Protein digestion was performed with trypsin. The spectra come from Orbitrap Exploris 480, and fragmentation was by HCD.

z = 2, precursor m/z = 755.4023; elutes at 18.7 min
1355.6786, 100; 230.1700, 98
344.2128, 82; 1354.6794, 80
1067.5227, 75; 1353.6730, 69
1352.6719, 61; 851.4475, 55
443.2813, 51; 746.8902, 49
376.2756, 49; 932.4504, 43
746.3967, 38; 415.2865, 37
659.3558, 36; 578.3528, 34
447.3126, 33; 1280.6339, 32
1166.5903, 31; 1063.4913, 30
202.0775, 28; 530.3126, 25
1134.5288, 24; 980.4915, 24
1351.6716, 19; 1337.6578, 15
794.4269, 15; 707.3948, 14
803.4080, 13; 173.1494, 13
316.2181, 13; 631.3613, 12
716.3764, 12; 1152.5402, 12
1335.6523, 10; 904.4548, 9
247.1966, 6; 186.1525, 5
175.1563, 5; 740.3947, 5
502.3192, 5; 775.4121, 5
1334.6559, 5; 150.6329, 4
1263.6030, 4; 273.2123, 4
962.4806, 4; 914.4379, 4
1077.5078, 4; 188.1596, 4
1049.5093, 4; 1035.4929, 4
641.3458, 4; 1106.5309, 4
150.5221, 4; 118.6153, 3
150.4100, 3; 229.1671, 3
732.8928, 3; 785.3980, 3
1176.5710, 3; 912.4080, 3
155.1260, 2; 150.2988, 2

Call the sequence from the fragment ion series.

A precursor at m/z 755.4023 with charge 2+ means a neutral mass of 1508.790 Da.

Reading from the C-terminal end, the y series starts at water plus a proton (19.018):
y1 376.2756: +357.2578 = K(+229.16)
y2 447.3126: +71.0370 = A
y3 578.3528: +131.0402 = M
y4 707.3948: +129.0420 = E
y5 794.4269: +87.0321 = S
y6 851.4475: +57.0206 = G
y7 980.4915: +129.0440 = E
y8 1067.5227: +87.0312 = S
y9 1166.5903: +99.0676 = V
Last y ion to whole peptide (MH+): 343.21 = N with the terminal +229.16

The b series is read from the N-terminus and starts from a proton (1.007):
b1 344.2128: +343.2055 = N with the terminal +229.16
b2 443.2813: +99.0685 = V
b3 530.3126: +87.0313 = S
b4 659.3558: +129.0432 = E
b5 716.3764: +57.0206 = G
b6 803.4080: +87.0316 = S
b7 932.4504: +129.0424 = E
b8 1063.4913: +131.0409 = M
b9 1134.5288: +71.0375 = A
Subtract the last b ion from the whole peptide (MH+, less water): 357.26 = K(+229.16)

We match the spectrum to [+229.1629]-NVSEGSEMAK[+229.1629], calculated mass 1508.791 Da.

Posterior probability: 0.99
Labelled peaks:
230.1700  tag ion
316.2181  a1
344.2128  b1
376.2756  y1
415.2865  a2
443.2813  b2
447.3126  y2
502.3192  a3
530.3126  b3
578.3528  y3
631.3613  a4
641.3458  b4-18
659.3558  b4
707.3948  y4
716.3764  b5
746.3967  precursor-18^2+
746.8902  precursor-17^2+
775.4121  a6
785.3980  b6-18
794.4269  y5
803.4080  b6
851.4475  y6
904.4548  a7
914.4379  b7-18
932.4504  b7
962.4806  y7-18
980.4915  y7
1035.4929  a8
1049.5093  y8-18
1063.4913  b8
1067.5227  y8
1106.5309  a9
1134.5288  b9
1166.5903  y9